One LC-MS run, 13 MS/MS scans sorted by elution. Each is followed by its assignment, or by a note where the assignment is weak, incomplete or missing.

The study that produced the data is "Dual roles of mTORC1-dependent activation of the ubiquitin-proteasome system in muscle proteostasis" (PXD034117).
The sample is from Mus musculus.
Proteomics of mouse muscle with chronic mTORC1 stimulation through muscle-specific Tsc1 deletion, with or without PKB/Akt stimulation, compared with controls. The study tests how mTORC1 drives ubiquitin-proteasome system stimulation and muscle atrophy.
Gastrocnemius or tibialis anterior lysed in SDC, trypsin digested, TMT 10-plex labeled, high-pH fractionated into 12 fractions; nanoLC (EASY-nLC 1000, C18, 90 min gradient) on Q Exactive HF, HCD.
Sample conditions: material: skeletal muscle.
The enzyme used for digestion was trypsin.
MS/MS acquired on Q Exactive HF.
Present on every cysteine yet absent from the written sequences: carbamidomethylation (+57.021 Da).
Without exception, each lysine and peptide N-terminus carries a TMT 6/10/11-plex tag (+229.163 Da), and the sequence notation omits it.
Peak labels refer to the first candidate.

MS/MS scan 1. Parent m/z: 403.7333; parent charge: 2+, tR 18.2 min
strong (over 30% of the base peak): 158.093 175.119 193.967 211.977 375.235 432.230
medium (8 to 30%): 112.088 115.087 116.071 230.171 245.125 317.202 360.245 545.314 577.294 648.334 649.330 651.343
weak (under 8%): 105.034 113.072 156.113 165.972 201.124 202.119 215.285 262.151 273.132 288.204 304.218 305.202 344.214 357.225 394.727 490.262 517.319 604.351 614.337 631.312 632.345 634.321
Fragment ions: nothing assigned
Possible sequences: unidentified

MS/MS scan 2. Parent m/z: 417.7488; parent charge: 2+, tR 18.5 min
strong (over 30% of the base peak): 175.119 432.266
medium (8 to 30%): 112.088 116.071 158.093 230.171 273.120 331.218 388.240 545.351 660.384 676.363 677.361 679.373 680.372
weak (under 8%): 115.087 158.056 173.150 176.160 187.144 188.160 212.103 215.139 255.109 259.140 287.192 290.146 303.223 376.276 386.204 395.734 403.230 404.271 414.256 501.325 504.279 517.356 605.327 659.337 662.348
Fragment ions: nothing assigned
Possible sequences: no peptide assigned

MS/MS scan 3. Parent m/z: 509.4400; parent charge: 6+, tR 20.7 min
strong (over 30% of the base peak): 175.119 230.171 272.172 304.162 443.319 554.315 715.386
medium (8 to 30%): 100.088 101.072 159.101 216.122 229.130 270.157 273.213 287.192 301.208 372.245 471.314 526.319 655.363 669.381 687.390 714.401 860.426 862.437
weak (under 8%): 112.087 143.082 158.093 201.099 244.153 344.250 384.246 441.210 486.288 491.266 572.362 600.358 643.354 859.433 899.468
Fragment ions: nothing assigned
Possible sequences: no peptide assigned

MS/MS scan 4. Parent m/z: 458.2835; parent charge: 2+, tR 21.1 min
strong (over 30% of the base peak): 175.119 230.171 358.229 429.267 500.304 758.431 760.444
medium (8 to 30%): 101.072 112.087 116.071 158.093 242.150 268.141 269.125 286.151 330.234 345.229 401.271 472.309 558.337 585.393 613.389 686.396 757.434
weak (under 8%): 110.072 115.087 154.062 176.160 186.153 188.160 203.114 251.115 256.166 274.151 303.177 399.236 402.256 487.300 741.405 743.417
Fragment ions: {"y1 +R": 175.119, "y5": 487.300, "y6 +A": 558.337, "b1 +Q": 358.229, "b2 +A": 429.267, "b3 +A": 500.304, "y1-NH3": 158.093, "y4-NH3": 399.236, "a1": 330.234, "a2": 401.271, "a3": 472.309, "internal-AAV": 242.150, "immonium Q": 101.072, "immonium R-NH3": 112.087, "tag ion": 230.171}
Possible sequences: {"QAAVAAR": "tentative"}

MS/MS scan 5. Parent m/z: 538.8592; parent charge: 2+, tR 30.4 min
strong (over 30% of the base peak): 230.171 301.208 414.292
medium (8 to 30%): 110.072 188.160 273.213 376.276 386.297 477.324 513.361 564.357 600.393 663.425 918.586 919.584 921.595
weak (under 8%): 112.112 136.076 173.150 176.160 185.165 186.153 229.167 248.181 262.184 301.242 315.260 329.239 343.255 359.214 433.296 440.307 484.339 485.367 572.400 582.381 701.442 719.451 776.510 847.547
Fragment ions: nothing assigned
Possible sequences: no peptide assigned

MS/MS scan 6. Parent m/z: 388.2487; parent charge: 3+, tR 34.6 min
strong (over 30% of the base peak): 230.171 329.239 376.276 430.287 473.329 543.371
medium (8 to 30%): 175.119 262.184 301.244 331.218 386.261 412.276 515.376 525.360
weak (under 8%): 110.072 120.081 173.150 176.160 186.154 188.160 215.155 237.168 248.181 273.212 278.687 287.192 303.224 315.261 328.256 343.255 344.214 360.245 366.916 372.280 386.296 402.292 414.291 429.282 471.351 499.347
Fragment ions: nothing assigned
Possible sequences: not identified

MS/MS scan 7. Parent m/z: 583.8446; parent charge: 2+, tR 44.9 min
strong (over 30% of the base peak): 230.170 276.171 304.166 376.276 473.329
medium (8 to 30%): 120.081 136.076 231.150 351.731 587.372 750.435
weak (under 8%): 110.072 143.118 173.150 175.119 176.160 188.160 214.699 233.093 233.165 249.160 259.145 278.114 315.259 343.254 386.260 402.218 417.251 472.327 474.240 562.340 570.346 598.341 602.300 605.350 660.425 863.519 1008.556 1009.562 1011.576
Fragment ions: nothing assigned
Possible sequences: no peptide assigned

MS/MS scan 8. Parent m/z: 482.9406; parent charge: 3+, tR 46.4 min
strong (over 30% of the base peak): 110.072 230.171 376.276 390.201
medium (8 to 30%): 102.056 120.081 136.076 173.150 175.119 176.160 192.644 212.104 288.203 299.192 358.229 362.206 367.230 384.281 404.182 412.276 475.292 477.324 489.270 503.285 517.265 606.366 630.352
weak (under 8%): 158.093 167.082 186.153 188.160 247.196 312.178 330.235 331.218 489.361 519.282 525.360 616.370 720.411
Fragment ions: nothing assigned
Possible sequences: not identified

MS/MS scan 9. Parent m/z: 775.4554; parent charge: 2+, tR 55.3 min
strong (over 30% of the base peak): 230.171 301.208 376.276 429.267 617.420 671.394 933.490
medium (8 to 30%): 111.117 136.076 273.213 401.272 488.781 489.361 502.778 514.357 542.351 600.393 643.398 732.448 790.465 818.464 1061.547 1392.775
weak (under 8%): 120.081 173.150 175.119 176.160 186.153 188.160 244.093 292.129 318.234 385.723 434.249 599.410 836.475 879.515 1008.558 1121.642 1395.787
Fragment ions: nothing assigned
Possible sequences: none found

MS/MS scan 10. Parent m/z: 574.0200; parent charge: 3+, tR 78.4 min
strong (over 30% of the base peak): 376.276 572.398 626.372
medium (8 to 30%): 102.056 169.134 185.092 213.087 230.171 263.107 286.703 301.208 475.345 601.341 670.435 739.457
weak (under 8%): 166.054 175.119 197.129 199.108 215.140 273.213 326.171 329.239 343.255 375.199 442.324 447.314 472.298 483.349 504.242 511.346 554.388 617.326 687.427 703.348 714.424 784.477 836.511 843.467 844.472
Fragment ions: nothing assigned
Possible sequences: no peptide assigned
Some peaks fit a peptide that may have been co-isolated: IEELEEEIEAER/3 at m/z 573.30, with y1 175.119, y3 375.199, b2 472.298, y4 504.242, b3 601.341, y5 617.326, b4 714.424, b5 843.467

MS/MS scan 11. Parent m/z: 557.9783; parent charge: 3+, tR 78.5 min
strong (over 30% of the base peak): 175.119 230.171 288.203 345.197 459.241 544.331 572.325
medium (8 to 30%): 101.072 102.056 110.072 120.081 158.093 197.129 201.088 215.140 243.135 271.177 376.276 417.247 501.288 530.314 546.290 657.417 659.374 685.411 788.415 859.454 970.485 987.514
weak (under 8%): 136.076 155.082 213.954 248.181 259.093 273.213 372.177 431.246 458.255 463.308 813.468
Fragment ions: nothing assigned
Possible sequences: no peptide assigned
Some peaks fit a peptide that may have been co-isolated: NNLLQAELEELR/3 at m/z 557.65, with y1 175.119, y2 288.203, y3 417.247, b2 458.255, y4 546.290, y5 659.374, y6 788.415, y7 859.454, y8 987.514

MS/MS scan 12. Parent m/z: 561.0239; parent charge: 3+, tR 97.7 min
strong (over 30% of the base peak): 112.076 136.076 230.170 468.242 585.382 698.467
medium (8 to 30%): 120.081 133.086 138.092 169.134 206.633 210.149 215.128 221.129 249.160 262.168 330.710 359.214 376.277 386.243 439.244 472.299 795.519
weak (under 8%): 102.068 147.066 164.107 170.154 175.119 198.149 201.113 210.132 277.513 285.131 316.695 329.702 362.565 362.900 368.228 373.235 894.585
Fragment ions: {"y1 +K": 376.277, "b1 +E": 359.214, "b2 +L": 472.299, "b3 +L": 585.382, "b4 +L": 698.467, "tag ion": 230.170}
Possible sequences: {"ELLLHIRSNK": "leaning"}

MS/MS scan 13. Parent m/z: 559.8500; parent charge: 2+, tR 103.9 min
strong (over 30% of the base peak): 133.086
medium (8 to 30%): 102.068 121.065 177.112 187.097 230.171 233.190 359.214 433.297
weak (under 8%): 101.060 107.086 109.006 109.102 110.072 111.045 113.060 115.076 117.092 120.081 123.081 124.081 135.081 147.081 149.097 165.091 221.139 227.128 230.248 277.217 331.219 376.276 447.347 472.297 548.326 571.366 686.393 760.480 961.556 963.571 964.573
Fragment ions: nothing assigned
Possible sequences: no confident match